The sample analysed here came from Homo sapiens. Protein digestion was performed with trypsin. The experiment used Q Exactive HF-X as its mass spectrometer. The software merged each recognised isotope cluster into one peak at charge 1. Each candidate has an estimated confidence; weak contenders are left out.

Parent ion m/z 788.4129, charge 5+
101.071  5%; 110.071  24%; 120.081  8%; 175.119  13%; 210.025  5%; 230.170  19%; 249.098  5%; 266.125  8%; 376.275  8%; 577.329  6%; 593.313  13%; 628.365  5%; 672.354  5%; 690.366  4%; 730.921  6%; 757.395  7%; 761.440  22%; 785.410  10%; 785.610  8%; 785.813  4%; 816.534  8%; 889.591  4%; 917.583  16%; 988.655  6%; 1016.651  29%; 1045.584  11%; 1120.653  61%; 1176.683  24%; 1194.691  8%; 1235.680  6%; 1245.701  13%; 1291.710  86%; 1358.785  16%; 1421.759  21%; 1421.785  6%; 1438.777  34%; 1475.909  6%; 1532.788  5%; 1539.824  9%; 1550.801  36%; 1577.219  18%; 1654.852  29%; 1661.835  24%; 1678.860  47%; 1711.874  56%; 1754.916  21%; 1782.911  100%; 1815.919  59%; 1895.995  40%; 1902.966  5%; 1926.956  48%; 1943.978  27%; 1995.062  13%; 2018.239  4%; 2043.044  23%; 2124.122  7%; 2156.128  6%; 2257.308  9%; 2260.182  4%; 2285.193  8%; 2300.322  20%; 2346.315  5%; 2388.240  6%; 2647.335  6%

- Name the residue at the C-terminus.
  Arginine (R).

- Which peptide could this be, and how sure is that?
  [TMT6plex]-K[TMT6plex]TQTVC[Carbamidomethyl]N[Deamidated]FTDGALVQHQEWDGK[TMT6plex]ESTITR
Confidence: 0.99
Alternative assignments: none

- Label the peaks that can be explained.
  101.071 imm Q, 110.071 imm H, 120.081 imm F, 175.119 y1+, 230.170 intact tag, 266.125 internal QH, 577.329 y5+, 816.534 b3+, 889.591 a4+, 917.583 b4+, 988.655 a5+, 1016.651 b5+, 1120.653 y8+, 1176.683 b6+, 1235.680 y9+, 1291.710 b7+, 1421.759 y10+, 1438.777 b8+, 1532.788 y11-H2O+, 1539.824 b9+, 1550.801 y11+, 1654.852 b10+, 1661.835 y12-NH3+, 1678.860 y12+, 1711.874 b11+, 1754.916 a12+, 1782.911 b12+, 1815.919 y13+, 1895.995 b13+, 1926.956 y14-NH3+, 1943.978 y14+, 1995.062 b14+, 2043.044 y15+, 2156.128 y16+, 2260.182 b16+, 2388.240 b17+, 2647.335 y21+

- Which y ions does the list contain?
  y1, y5, y8, y9, y10, y11, y12, y13, y14, y15, y16 and y21.

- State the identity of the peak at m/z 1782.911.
  m/z 1782.911 is assigned as b12+, that is, the first 12 residues (KTQTVCNFTDGA), charge 1+.

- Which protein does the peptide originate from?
  Fatty acid-binding protein 5 (FABP5, Q01469), residues 82 to 109.